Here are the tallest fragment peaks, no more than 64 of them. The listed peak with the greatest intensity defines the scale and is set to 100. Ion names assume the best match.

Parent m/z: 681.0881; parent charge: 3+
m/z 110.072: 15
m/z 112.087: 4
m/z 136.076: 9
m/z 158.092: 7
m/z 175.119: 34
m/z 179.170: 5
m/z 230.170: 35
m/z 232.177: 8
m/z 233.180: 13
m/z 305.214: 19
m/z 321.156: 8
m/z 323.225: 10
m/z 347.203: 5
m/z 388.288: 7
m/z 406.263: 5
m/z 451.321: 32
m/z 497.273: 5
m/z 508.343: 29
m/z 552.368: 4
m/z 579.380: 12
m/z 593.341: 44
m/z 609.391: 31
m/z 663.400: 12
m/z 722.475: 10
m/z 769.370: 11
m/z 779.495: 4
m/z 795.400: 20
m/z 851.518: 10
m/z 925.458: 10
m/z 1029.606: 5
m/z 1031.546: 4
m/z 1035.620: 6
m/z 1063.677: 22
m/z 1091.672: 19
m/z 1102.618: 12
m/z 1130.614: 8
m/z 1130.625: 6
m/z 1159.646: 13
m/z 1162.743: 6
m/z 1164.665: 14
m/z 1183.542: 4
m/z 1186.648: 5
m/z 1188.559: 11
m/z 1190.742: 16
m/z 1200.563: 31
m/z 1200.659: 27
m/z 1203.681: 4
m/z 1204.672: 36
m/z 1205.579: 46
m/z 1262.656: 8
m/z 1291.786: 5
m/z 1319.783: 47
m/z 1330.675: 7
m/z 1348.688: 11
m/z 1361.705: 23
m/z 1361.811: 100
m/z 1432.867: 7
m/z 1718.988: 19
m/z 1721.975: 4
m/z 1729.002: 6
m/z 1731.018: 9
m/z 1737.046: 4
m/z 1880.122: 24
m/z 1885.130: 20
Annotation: 305.214 = cleaved tag | 406.263 = b(1) | 451.321 = y(1) | 508.343 = y(2) | 593.341 = y(9)-H2O²⁺ | 609.391 = y(3) | 722.475 = y(4) | 851.518 = y(5) | 1063.677 = a(5) | 1091.672 = b(5) | 1162.743 = a(6) | 1190.742 = b(6) | 1291.786 = a(7) | 1319.783 = b(7) | 1432.867 = b(8)
ID: [+304.2071]-TK[+304.2071]D[-18.0106]GVVEITGK[+304.2071], 0.85
Molecular formula: C73[13C]21H160N16[15N]6O26
Monoisotopic mass: 2040.2401 Da
Error: +1.2 ppm
Matched intensity: 30%
From protein: Heat shock protein beta-1 (HSPB1, P04792)
Location: 113-123
Species: Homo sapiens
Observed mass: 2040.242 Da

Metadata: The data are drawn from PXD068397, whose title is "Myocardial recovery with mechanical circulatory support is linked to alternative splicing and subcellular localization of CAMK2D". The sample originates from Homo sapiens. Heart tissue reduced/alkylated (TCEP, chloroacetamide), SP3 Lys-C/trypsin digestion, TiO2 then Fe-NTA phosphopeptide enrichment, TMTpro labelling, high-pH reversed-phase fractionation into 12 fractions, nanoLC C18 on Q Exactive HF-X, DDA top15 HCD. Peptides were produced with trypsin as the protease. Mass spectrometer: Q Exactive HF-X. Note that fragments of known charge are reported as if singly charged.